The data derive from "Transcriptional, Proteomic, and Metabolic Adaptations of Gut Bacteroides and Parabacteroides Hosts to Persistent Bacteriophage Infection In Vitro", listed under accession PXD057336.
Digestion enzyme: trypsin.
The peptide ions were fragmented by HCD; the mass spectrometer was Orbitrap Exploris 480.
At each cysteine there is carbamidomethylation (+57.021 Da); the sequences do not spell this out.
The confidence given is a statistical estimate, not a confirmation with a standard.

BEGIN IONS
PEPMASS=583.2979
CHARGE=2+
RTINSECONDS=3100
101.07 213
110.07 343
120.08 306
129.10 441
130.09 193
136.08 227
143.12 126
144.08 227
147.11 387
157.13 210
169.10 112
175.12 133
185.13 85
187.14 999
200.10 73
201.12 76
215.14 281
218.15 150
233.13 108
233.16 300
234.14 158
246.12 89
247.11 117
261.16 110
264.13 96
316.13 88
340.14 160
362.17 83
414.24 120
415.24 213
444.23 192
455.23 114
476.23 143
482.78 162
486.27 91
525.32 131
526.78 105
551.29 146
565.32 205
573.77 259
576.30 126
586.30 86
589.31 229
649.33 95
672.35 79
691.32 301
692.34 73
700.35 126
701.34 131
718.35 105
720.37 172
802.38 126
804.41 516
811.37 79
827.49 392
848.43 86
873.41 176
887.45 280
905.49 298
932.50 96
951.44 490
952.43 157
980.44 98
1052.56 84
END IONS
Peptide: TLM[Oxidation]LDDATAAK [90%]
Chemical formula: C48H84N12O19S
Cleavages seen: 6 of 10
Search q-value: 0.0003
Measured neutral mass: 1164.581 Da
Order not shown by the fragments: T1-L2, D6-A9
Peaks accounted for:
187.14 a_2
804.41 y_8
951.44 y_9
129.10 y_1-H2O
147.11 y_1
691.32 y_7
215.14 b_2
887.45 y_9-CH4SO
130.09 y_1-NH3
444.23 y_9-CH4SO²⁺
218.15 y_2
551.29 precursor-CH4SO²⁺
476.23 y_9²⁺
576.30 y_6
362.17 b_3
201.12 y_2-NH3